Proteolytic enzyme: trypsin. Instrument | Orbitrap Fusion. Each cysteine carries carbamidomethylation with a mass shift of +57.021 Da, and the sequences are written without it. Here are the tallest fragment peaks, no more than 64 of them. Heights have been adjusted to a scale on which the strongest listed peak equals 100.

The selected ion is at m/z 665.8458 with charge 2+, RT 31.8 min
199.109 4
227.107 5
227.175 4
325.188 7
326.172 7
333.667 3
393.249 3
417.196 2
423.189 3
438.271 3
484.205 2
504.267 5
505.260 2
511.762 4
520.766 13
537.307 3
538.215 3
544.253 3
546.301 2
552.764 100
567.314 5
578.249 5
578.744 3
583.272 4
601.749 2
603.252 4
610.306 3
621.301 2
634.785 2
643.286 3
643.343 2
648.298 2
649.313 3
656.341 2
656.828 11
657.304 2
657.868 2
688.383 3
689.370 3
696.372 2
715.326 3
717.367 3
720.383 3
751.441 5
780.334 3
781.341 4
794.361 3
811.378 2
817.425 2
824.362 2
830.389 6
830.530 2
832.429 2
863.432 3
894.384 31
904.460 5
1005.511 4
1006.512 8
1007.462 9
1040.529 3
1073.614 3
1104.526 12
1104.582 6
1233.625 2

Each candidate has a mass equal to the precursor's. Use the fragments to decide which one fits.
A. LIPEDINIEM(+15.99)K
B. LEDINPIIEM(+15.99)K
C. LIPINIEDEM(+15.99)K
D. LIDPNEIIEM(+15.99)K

C, which is LIPINIEDEM(+15.99)K. b and y ions matched in the spectrum: 5 for A, 2 for B, 8 for C and 5 for D.

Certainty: near certain, 99%
Ion assignments: 423.189: y3, 538.215: y4, 780.334: y6, 894.384: y7, 1007.462: y8, 1104.526: y9, 552.764: y9++, 227.175: b2, 830.389: y7-CH4SO, 1040.529: y9-CH4SO, 520.766: y9-CH4SO++, 544.253: y9-NH3++, 325.188: PIN internal, 438.271: IPIN internal, 567.314: PINIE internal